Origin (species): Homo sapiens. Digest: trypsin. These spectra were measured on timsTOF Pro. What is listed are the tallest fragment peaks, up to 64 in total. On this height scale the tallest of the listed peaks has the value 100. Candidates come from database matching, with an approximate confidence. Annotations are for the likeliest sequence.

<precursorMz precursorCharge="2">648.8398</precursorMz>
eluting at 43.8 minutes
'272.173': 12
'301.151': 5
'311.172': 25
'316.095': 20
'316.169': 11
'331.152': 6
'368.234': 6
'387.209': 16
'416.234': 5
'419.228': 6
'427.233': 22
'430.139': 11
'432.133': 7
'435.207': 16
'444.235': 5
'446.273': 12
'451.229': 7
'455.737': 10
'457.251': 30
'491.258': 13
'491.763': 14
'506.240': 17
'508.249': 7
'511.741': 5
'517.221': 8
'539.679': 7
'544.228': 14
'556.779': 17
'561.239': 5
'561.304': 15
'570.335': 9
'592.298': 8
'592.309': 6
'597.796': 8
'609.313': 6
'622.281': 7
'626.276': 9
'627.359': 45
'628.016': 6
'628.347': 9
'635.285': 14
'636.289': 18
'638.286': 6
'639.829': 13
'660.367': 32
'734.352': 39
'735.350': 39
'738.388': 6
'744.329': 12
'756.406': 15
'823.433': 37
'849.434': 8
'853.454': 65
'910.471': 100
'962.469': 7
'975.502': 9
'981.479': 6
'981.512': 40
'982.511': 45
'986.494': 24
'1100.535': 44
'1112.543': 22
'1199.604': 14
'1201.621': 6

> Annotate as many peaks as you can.
272.173: y2 +PR
457.251: y4 +GQ
570.335: y5 +L
627.359: y6 +G
756.406: y7 +E
853.454: y8 +P
427.233: y8++
910.471: y9 +G
455.737: y9++
981.512: y10 +A
491.258: y10++
1112.543: y11 +M
556.779: y11++
592.298: y12++ +A
316.169: b3 +IAM
387.209: b4 +A
444.235: b5 +G
738.388: y7-H2O
416.234: a5
639.829: precursor-H2O++
491.763: y10++ 13C
982.511: y10 13C

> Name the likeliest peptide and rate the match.
IAMAGPEGLGQPR
ID confidence: very high, 99%

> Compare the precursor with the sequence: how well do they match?
Calc. m/z 648.8401, error -0.4 ppm.

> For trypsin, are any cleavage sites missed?
No site was missed.

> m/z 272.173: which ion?
m/z 272.173 is identified as y2, representing the last 2 residues (PR), charge 1+.

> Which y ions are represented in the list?
y2, y4, y5, y6, y7, y8, y9, y10, y11 and y12.